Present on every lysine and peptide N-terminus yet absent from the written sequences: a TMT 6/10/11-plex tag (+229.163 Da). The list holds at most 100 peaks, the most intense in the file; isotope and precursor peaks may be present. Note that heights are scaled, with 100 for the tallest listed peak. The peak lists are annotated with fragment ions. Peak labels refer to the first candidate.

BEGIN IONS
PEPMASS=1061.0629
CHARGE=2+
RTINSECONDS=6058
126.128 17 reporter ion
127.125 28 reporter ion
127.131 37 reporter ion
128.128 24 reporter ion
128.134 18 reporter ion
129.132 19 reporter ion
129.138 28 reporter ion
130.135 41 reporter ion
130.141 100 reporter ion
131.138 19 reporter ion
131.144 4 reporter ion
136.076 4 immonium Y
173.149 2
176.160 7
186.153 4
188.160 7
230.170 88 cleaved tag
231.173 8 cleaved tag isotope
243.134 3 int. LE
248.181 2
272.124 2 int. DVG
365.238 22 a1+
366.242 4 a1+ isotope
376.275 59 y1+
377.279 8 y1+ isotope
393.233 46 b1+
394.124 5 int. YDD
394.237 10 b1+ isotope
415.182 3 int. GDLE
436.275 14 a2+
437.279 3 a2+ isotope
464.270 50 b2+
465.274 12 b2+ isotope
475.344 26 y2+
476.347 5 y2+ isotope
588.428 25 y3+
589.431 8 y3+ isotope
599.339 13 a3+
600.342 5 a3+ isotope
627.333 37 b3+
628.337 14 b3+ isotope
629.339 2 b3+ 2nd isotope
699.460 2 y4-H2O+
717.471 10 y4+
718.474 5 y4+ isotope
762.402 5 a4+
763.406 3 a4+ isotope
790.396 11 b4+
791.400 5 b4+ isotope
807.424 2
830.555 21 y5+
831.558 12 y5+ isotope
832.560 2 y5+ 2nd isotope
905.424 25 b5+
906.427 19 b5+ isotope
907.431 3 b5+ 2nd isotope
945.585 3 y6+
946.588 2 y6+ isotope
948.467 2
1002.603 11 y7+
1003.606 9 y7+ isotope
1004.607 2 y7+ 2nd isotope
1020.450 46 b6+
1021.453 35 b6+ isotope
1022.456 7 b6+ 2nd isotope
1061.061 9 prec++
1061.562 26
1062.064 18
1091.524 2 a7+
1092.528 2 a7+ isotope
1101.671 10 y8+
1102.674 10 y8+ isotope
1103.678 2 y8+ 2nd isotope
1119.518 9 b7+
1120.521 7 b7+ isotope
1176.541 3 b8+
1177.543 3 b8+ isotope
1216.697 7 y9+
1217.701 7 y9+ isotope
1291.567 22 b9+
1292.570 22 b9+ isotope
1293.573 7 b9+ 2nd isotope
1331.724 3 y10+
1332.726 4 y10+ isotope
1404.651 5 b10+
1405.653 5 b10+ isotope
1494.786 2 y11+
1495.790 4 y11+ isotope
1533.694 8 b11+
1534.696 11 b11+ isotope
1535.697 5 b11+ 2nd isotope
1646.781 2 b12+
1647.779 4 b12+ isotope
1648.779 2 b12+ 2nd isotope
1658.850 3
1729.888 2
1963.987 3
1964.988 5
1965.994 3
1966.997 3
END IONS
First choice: YAYYDDVGDLELVK [high, 99%]
Molecular formula: C93[13C]8H151N17[15N]2O30 | Calculated monoisotopic mass: 2120.1083 Da | Error: +1.4 ppm | Cleavages seen: 13 of 13 | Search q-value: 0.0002 | Order not fixed by the main ion series: none

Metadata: This sample is of Drosophila melanogaster origin. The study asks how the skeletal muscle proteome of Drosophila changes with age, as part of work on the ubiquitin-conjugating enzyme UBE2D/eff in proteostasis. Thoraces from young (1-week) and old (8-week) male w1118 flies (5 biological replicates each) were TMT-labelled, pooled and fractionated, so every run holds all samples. Sample conditions: run type: fraction series; strain: w1118; material: thorax (skeletal muscle), male; mixed conditions: age 1 week and 8 weeks; fraction: 12. The proteins had been digested by trypsin. Spectra were recorded on Orbitrap Fusion using HCD fragmentation.